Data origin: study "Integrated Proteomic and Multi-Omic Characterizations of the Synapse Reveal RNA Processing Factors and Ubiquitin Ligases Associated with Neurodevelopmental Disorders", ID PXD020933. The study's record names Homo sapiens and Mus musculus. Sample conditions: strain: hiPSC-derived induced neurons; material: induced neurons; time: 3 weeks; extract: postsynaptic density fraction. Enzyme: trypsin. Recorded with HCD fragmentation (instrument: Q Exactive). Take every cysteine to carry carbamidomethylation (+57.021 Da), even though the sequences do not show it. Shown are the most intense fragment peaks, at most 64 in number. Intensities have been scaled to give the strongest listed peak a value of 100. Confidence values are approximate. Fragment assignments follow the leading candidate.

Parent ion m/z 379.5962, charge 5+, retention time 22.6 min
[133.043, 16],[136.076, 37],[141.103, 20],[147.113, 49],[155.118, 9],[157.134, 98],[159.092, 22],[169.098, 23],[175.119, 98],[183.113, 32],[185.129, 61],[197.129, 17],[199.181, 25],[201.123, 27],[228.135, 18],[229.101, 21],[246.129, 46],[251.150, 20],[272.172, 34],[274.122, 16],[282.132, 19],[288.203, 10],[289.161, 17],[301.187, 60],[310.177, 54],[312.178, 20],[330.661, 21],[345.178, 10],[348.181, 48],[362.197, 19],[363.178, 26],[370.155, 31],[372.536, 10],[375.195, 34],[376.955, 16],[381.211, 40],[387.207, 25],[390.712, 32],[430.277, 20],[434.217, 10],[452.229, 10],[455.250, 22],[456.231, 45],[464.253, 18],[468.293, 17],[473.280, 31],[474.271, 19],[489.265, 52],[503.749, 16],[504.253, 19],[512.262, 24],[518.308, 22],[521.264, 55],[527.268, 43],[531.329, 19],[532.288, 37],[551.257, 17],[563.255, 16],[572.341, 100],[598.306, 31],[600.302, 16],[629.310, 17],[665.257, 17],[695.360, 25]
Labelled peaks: {"175.119": "y1", "312.178": "y2", "456.231": "y4", "527.268": "y5", "598.306": "y6", "695.360": "y7", "348.181": "y7^2", "629.310": "y13^2", "274.122": "b2", "387.207": "b3", "600.302": "b11^2", "310.177": "b5-18^2", "133.043": "a1", "246.129": "a2", "363.178": "internal HPAG", "434.217": "internal PAGHA", "563.255": "internal PAGHAE"}
Assignment: CLLLHPAGHAEPAAGSHR (prob. 99%)
Modified residues: only the fixed ones; Theoretical neutral mass: 1892.9428 Da; Matched intensity: 29%; Bonds covered: 9 of 17; Neutral mass: 1892.945 Da; Residues whose order the peaks leave open: C1-L2, L4-H5, P6-E11, G15-S16